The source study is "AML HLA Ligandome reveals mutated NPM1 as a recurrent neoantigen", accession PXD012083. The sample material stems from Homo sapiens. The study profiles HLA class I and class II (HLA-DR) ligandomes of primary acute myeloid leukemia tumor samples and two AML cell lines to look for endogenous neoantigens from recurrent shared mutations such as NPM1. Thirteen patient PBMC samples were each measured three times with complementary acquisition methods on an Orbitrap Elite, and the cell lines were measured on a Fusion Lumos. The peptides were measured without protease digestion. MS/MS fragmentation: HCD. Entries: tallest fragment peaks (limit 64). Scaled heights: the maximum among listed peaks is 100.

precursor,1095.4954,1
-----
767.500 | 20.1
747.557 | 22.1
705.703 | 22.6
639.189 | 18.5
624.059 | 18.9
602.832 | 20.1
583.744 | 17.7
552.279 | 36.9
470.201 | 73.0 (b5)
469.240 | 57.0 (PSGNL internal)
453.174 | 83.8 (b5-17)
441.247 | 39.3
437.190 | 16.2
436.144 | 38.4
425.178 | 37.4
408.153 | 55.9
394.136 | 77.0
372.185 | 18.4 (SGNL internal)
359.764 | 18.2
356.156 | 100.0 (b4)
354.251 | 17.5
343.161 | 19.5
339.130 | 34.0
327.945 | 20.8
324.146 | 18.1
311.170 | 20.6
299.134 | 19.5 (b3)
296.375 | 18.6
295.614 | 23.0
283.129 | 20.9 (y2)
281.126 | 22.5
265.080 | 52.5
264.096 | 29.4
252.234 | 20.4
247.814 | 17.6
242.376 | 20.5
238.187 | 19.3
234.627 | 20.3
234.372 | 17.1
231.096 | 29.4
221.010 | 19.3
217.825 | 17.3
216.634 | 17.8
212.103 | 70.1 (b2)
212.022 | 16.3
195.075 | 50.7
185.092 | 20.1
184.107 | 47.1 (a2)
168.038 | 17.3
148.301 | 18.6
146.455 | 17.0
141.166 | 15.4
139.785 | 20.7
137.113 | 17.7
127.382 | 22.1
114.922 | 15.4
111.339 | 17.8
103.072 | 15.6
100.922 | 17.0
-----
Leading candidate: NPSGNLTETY [0.98]
Taxon: Homo sapiens